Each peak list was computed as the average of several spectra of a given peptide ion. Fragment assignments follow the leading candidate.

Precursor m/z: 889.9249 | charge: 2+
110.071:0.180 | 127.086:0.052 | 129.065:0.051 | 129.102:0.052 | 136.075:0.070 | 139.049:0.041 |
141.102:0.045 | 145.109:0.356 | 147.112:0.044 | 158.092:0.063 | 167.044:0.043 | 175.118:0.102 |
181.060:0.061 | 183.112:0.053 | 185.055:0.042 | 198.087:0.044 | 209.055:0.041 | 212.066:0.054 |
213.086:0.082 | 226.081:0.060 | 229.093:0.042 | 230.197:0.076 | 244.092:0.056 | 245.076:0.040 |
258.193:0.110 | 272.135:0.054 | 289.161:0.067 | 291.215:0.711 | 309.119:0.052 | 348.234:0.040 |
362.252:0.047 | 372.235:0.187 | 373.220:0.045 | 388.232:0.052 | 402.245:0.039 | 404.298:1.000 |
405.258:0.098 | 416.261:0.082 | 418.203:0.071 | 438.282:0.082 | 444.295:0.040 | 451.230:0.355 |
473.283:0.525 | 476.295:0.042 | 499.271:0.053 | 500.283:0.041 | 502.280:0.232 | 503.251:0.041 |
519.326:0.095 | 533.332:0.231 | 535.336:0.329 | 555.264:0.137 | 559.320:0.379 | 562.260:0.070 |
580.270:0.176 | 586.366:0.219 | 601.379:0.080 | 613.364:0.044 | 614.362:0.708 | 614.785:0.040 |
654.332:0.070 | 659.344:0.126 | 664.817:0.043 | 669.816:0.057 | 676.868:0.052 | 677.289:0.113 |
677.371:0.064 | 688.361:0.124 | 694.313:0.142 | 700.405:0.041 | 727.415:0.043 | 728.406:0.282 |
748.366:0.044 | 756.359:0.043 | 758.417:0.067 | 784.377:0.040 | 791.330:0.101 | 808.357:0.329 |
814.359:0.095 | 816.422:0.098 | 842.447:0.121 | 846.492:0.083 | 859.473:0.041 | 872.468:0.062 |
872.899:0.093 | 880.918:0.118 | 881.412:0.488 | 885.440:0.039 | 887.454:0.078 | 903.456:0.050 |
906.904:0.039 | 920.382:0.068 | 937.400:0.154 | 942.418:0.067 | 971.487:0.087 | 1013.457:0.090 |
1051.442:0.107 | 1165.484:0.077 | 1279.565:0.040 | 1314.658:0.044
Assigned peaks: y1 at 175.118, y3 at 451.230, y4 at 580.270, y5 at 694.313, y6 at 808.357, y7 at 937.400, y8 at 1051.442, y9 at 1165.484, b1 at 258.193, b2 at 372.235, b4 at 614.362, b5 at 728.406, b6 at 842.447, b7 at 971.487, y1-NH3 at 158.092, y4-H2O at 562.260, y5-NH3 at 677.289, y6-NH3 at 791.330, a1 at 230.197, a3 at 473.283, a4 at 586.366, a5 at 700.405, precursor-H2O(2+) at 880.918, precursor-NH3(2+) at 881.412, intact tag at 145.109
Candidate: [+144.1021]-INELNNENNEFER
Conf.: 99%
PTMs: an iTRAQ 4-plex tag on the N-terminus
Molecular formula: C71[13C]3H115N22[15N]O28
Monoisotopic mass: 1777.8353 Da
Intensity explained: 42%
Backbone bonds with an ion: 10 of 12
Order taken from the database: E3-L4, F11-E12

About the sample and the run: Sample origin: Plasmodium falciparum. The fragmentation method was HCD.